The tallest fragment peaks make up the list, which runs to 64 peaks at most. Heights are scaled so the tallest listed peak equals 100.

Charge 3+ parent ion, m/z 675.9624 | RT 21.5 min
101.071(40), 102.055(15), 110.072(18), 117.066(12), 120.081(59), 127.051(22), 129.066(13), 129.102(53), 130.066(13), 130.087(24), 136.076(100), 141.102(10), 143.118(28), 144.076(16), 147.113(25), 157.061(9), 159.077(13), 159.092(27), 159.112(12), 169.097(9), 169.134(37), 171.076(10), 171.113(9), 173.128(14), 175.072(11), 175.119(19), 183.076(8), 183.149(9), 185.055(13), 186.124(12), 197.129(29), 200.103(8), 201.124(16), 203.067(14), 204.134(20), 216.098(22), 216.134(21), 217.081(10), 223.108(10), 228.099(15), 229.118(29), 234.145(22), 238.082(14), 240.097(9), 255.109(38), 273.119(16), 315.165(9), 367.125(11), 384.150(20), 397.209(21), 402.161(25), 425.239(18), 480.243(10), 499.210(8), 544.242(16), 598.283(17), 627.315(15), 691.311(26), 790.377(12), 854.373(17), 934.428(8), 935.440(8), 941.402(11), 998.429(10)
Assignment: [Carbamidomethyl]-NTEPVLDSDGSYFM[Oxidation]YSK 75%; alternatively anything else 25%
Precursor neutral mass: 2024.865 Da
Fragment annotation: immonium E at 102.055, immonium F at 120.081, y1-H2O at 129.102, y1-NH3 at 130.087, immonium Y at 136.076, a1 at 144.076, y1 at 147.113, internal PV-CO at 169.134, internal DS-CO at 175.072, internal DS-H2O at 185.055, internal PV at 197.129, internal LD-CO at 201.124, internal DS at 203.067, y2-H2O at 216.134, internal LD at 229.118, y2 at 234.145, b2-H2O at 255.109, b2 at 273.119, b3-H2O at 384.150, y3 at 397.209, b3 at 402.161, internal PVLD at 425.239, y4-CH4SO at 480.243, b4 at 499.210, y4 at 544.242, b5 at 598.283, y5-CH4SO at 627.315, y5 at 691.311, y6-CH4SO at 790.377, y6 at 854.373, y8-CH4SO at 934.428, y8-CH4SO M+1 at 935.440, y7 at 941.402, y8 at 998.429

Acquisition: The peptides come from proteins digested with trypsin. The peptide ions were fragmented by HCD; the mass spectrometer was Q Exactive HF.